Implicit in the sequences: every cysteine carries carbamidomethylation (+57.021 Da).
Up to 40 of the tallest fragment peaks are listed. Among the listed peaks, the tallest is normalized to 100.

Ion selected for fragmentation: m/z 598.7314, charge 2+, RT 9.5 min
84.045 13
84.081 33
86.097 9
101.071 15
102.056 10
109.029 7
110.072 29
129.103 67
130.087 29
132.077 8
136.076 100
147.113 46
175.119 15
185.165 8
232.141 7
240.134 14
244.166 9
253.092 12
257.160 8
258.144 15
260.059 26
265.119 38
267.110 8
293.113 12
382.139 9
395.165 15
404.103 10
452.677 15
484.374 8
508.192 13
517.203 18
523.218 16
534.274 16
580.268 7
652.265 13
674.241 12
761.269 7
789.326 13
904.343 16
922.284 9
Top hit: YEDHESCQ[Deamidated]K (confidence 85%)
Modified residues: deamidation on Q8 | Formula: C48H69N13O21S | Matched intensity: 76% | Cleavages seen: 7 of 8
Peak annotations:
84.045,immonium E-H2O
84.081,immonium K-NH3
102.056,immonium E
110.072,immonium H
129.103,y1-H2O
130.087,y1-NH3
136.076,immonium Y
147.113,y1
253.092,internal DH
258.144,y2-H2O
265.119,a2
267.110,internal HE
293.113,b2
382.139,internal EDH
395.165,y6 2+
452.677,y7 2+
508.192,y8-H2O 2+
517.203,y8 2+
523.218,y4
652.265,y5
674.241,b5
761.269,b6
789.326,y6
904.343,y7

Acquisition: Species in the dataset: Caenorhabditis elegans and Homo sapiens. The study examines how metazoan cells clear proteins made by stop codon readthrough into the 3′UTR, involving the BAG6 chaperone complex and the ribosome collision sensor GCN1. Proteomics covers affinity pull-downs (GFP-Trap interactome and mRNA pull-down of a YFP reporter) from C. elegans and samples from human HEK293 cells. Digestion enzyme: trypsin. Note that the data were acquired on Q Exactive HF with HCD fragmentation.